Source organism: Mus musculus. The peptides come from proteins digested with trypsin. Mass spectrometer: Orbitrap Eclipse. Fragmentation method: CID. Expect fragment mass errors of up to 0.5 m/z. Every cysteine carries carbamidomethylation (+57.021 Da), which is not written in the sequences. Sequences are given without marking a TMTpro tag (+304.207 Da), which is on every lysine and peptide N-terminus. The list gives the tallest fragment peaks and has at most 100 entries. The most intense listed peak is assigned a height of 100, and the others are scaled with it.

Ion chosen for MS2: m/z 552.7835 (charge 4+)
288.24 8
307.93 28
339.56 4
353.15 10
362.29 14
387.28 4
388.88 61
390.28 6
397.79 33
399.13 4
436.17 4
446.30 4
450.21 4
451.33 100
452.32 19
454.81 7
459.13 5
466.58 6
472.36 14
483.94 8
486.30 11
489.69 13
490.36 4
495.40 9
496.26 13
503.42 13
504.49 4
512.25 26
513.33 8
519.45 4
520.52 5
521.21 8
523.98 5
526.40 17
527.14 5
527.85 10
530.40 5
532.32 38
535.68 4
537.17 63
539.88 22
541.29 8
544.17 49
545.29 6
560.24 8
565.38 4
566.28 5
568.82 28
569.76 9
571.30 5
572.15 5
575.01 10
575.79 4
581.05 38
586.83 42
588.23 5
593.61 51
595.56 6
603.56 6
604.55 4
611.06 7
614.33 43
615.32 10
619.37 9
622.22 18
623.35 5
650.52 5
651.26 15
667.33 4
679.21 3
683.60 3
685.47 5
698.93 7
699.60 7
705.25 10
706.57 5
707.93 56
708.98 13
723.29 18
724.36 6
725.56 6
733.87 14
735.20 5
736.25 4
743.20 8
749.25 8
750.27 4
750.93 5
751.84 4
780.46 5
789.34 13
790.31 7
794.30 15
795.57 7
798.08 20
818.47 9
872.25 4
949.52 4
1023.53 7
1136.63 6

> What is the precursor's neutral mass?
The m/z less the proton mass (1.00728), all multiplied by 4, is 2207.105 Da.

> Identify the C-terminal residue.
Lysine, i.e. K.

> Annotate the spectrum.
451.33 (y1+ +K), 614.33 (y2+ +Y), 486.30 (y5++ +NDQ), 593.61 (y7++ +IT), 651.26 (y8++ +D), 707.93 (y9++ +N), 743.20 (y10++ +A), 436.17 (b1+ +M), 622.22 (b3+ +DA), 723.29 (b4+ +T), 362.29 (b4++), 794.30 (b5+ +A), 397.79 (b5++), 1023.53 (b7+ +ND), 512.25 (b7++), 1136.63 (b8+ +I), 568.82 (b8++), 619.37 (b9++ +T), 733.87 (b11++ +ND), 798.08 (b12++ +Q), 705.25 (b4-H2O+), 503.42 (b7-H2O++), 452.32 (y1+ isotope), 615.32 (y2+ isotope), 623.35 (b3+ isotope)

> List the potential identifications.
{"MDATANDITNDQYK": "99%"}

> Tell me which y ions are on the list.
y1, y2, y5, y7, y8, y9 and y10.